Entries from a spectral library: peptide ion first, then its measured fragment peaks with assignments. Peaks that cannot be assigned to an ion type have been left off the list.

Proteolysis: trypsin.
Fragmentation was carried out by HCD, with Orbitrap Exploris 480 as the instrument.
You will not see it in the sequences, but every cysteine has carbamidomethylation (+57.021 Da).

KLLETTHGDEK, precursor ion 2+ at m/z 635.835
110.07 5 H immonium
129.10 100 y1-H2O
130.09 6 y1-NH3
147.11 11 y1
199.18 3 internal-LL-CO
214.19 3 a2
224.18 7 b2-H2O
225.16 6 b2-NH3
227.18 2 internal-LL
242.19 9 b2
243.13 2 internal-LE
258.15 18 y2-H2O
276.16 18 y2
310.11 3 internal-HGD
327.28 3 a3
337.26 6 b3-H2O
355.27 6 b3
391.18 3 y3
411.16 2 internal-THGD
448.20 13 y4
456.32 2 a4
484.31 2 b4
498.26 5 b9^2
515.25 5 y9^2
562.78 4 b10^2
567.25 3 y5-H2O
571.79 5 y10^2
585.26 16 y5
626.83 6 prec-H2O^2
627.33 9 prec-NH3^2
686.31 11 y6
769.35 3 y7-H2O
787.36 23 y7
795.47 2 a7
823.46 4 b7
898.39 8 y8-H2O
916.40 28 y8
978.49 2 b9-NH3
995.51 17 b9
1011.47 7 y9-H2O
1029.48 63 y9
1124.56 9 b10
1142.57 31 y10
ID confidence: high, 99%

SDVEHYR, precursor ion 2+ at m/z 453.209
110.07 38 H immonium
112.09 10 R-NH3 immonium
136.08 14 Y immonium
158.09 5 y1-NH3
175.07 23 a2
175.12 62 y1
201.12 9 internal-VE-CO
203.07 35 b2
229.12 6 internal-VE
249.10 6 internal-EH-H2O
267.11 9 internal-EH
293.64 11 y4-H2O^2
302.13 11 b3
302.65 8 y4^2
321.16 4 y2-NH3
338.18 33 y2
352.18 25 y5^2
409.69 15 y6^2
444.20 6 prec-H2O^2
458.21 6 y3-NH3
475.24 74 y3
586.28 11 y4-H2O
604.28 100 y4
703.35 49 y5
818.38 15 y6
ID confidence: high, 99%

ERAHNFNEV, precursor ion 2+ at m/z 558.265
110.07 100 H immonium
112.09 7 R-NH3 immonium
120.08 33 F immonium
226.08 8 internal-NE-H2O
229.12 22 y2-H2O
239.11 8 b4-NH3^2
244.09 18 internal-NE
247.63 11 b4^2
262.12 16 internal-NF
304.65 66 b5^2
378.18 32 b6^2
426.20 9 b7-H2O^2
426.69 19 b7-NH3^2
435.20 58 b7^2
466.25 11 a4
491.21 18 y4-NH3
494.25 49 b4
499.73 32 b8^2
549.75 9 prec-NH3^2
608.29 43 b5
727.36 28 a6
755.36 18 b6
841.40 8 a7
869.40 21 b7
ID confidence: fairly high, 90%